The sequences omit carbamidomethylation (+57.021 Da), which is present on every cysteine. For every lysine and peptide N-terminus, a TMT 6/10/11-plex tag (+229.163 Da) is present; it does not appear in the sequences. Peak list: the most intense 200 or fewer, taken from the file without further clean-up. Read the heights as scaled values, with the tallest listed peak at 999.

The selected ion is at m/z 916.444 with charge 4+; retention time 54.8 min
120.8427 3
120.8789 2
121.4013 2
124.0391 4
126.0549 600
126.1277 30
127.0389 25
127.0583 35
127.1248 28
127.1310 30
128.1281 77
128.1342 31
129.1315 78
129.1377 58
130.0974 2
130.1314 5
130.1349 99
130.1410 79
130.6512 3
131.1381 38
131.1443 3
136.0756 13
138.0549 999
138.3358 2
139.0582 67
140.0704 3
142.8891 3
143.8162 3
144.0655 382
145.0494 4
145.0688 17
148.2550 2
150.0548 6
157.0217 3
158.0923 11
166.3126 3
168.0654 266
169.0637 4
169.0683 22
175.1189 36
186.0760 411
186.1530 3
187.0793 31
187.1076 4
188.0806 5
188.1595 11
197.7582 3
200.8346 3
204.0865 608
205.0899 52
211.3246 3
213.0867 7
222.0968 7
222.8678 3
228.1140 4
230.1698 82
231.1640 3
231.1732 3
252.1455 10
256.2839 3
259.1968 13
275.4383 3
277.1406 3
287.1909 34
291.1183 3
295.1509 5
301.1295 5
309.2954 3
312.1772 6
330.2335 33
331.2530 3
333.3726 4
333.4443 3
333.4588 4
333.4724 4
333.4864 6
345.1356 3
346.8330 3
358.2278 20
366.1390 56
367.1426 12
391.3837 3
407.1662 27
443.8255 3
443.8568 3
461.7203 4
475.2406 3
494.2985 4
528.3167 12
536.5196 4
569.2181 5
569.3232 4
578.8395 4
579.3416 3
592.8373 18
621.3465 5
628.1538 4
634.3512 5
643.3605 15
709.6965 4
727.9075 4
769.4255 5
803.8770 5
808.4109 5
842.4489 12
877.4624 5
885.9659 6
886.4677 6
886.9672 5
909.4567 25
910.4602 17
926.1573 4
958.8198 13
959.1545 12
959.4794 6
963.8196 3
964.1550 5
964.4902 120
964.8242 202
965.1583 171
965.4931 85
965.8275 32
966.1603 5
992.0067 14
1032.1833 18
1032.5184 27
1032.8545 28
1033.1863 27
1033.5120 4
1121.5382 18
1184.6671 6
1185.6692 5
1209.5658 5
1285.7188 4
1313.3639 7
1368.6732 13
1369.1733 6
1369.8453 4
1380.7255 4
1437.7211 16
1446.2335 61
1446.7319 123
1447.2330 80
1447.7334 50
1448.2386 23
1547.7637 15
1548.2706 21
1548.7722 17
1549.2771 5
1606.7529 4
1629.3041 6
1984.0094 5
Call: GAPNKEETPATESPDTGLYYHR with O-linked sugar of composition HexNAc3Hex1 (+771.291 Da) (unlocalised) (prob. 0.90)
Neutral mass: 3661.747 Da
Ions assigned:
reporter ion: 126.1277
reporter ion: 127.1248
reporter ion: 127.1310
reporter ion: 128.1281
reporter ion: 128.1342
reporter ion: 129.1315
reporter ion: 129.1377
reporter ion: 130.1314
reporter ion: 130.1349
reporter ion: 130.1410
reporter ion: 131.1381
reporter ion: 131.1443
imm(Y): 136.0756
oxonium HexNAc fragment: 138.0549
oxonium HexNAc fragment M+1: 139.0582
oxonium HexNAc fragment: 144.0655
oxonium HexNAc fragment M+1: 145.0688
y1-17: 158.0923
oxonium HexNAc-2H2O: 168.0654
oxonium HexNAc-2H2O M+1: 169.0683
y1: 175.1189
oxonium HexNAc-H2O: 186.0760
oxonium HexNAc-H2O M+1: 187.0793
oxonium HexNAc-H2O M+2: 188.0806
oxonium HexNAc: 204.0865
oxonium HexNAc M+1: 205.0899
int PD: 213.0867
cleaved tag: 230.1698
cleaved tag M+1: 231.1732
a1: 259.1968
b1: 287.1909
int YH: 301.1295
a2: 330.2335
b2: 358.2278
oxonium HexHexNAc: 366.1390
oxonium HexHexNAc M+1: 367.1426
b6^2+: 528.3167
b7^2+: 592.8373
b8^2+: 643.3605
b12^2+: 842.4489
y7: 909.4567
y7 M+1: 910.4602
Y0^3+: 964.4902
Y0^3+ M+1: 964.8242
Y0^3+ M+2: 965.1583
Y0^3+ M+3: 965.4931
b15^2+: 992.0067
Y1^3+: 1032.1833
Y1^3+ M+1: 1032.5184
Y1^3+ M+2: 1032.8545
Y1^3+ M+3: 1033.1863
y9: 1121.5382
Y0^2+: 1446.2335
Y0^2+ M+1: 1446.7319
Y0^2+ M+2: 1447.2330
Y0^2+ M+3: 1447.7334
Y1^2+: 1547.7637
Y1^2+ M+1: 1548.2706
Y1^2+ M+2: 1548.7722
Y1^2+ M+3: 1549.2771

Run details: In terms of species, the sample is from Homo sapiens. The study asks which biological pathways depend on each of the three main O-glycan initiating enzymes (GalNAc-T1, T2, T3) in keratinocytes. Isogenic HaCaT knockout lines were compared with wild type using transcriptomics, phosphoproteomics and differential O-glycoproteomics. These runs are high pH fractions of one TMT10plex-labelled mix of wild type and knockout clones, enriched for O-glycopeptides by Jacalin lectin. Sample conditions: run type: fraction series; strain: HaCaT; material: keratinocyte cell line; extract: Jacalin lectin enriched desialylated O-glycopeptides; method: TMT10plex, Orbitrap Fusion, HCD/ETD; mixed conditions: wild type, GALNT1 knockout, GALNT2 knockout, GALNT3 knockout (three clones each); fraction: high pH fraction 3. The enzyme used for digestion was trypsin.